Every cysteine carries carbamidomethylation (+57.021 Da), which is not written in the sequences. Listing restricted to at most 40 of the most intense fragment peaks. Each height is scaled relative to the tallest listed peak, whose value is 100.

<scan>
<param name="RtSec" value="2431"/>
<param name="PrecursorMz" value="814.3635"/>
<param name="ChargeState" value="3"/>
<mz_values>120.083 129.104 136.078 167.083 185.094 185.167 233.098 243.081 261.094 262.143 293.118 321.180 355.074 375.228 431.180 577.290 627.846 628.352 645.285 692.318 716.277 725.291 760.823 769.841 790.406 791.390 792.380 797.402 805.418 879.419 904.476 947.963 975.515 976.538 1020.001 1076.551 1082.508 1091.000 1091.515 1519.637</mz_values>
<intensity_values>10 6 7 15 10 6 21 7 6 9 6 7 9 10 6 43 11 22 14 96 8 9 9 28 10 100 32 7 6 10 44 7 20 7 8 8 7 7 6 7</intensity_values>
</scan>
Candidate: EMEQNNGHYFDTAIVN(+0.98)SDLDK
Confidence: 90%
Not ruled out: none
Elemental formula: C103H153N27O40S
Protein's organism: Homo sapiens
Observed mass: 2440.069 Da
Fragment annotation:
262.14  y2
375.23  y3
577.29  y5
692.32  y6
791.39  y7
904.48  y8
975.52  y9
1076.55  y10
1091.00  y19++
261.09  b2
129.10  y1-H2O
243.08  b2-H2O
233.10  a2
431.18  int. N(+0.98)SDL
120.08  Imm-F
136.08  Imm-Y

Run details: Taxonomy: Homo sapiens. The digesting enzyme was trypsin. These are HCD spectra.